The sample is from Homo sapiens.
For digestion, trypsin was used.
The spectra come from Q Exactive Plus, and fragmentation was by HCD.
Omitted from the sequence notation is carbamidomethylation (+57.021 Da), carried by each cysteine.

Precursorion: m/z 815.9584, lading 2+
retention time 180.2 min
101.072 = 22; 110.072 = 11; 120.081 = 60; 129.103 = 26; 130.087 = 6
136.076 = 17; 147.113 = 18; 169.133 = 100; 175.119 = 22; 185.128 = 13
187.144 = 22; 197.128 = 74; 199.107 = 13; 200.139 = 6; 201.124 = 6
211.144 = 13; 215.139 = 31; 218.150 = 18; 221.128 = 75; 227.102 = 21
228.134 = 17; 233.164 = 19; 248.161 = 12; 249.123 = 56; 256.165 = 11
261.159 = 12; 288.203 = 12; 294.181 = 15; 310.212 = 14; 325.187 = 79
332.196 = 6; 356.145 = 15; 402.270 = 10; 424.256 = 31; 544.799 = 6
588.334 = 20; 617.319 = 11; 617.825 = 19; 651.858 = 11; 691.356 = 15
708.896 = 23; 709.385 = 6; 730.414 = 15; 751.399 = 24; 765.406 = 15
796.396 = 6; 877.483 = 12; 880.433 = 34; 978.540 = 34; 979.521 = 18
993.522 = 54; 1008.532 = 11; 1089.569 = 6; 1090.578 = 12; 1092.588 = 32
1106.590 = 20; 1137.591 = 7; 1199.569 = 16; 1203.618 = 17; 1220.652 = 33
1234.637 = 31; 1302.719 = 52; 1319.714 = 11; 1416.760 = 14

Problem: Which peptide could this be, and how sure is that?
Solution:
1) LTPVQVLEYGEAIAK: 99%

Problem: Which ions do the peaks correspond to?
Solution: 101.072: Imm-Q; 129.103: y1-H2O; 130.087: y1-NH3; 136.076: Imm-Y; 147.113: y1; 187.144: a2; 197.128: b2-H2O; 200.139: y2-H2O; 201.124: y2-NH3; 215.139: b2; 218.150: y2; 256.165: internal AIA; 294.181: b3-H2O; 325.187: internal PVQ; 402.270: y4; 424.256: internal PVQV; 588.334: y6; 651.858: y12-NH3 2+; 708.896: y13 2+; 751.399: y7; 880.433: y8; 993.522: y9; 1092.588: y10; 1203.618: y11-NH3; 1220.652: y11; 1319.714: y12; 1416.760: y13

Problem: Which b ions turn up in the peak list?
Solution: b2.

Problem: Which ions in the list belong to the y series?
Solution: y1, y2, y4, y6, y7, y8, y9, y10, y11, y12 and y13.